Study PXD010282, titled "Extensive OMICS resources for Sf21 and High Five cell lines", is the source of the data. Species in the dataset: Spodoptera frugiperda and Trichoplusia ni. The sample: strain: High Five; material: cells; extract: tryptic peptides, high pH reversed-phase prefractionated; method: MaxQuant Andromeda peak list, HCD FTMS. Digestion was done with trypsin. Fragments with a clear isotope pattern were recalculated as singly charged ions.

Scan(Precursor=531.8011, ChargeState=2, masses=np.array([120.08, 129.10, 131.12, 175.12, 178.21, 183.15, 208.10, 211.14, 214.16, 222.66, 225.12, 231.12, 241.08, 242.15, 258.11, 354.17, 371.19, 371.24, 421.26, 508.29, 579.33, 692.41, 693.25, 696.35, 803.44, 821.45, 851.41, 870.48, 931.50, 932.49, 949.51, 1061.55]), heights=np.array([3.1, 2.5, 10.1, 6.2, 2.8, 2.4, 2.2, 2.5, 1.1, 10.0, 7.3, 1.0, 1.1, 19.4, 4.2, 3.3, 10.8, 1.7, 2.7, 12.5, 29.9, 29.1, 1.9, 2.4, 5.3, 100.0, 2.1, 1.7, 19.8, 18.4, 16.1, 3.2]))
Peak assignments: 120.08 imm(F) | 175.12 y_1+ | 214.16 a_2+ | 225.12 b_2-NH3+ | 242.15 b_2+ | 258.11 int(QE) | 354.17 b_3-NH3+ | 371.19 b_3+ | 421.26 y_3+ | 508.29 y_4+ | 579.33 y_5+ | 692.41 y_6+ | 803.44 y_7-H2O+ | 821.45 y_7+ | 931.50 y_8-H2O+ | 932.49 y_8-NH3+ | 949.51 y_8+
Rank 1: IQEIASFVR, 99%
Molecular formula: C48H79N13O14
Precursor error: +0.7 ppm
Share of listed intensity explained: 86%
Backbone bonds with an ion: 7 of 8
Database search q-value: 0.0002
From protein: Formin-like protein 14 (LOC113500858, A0A7E5WA77)
Organism: Trichoplusia ni
Neutral mass: 1061.588 Da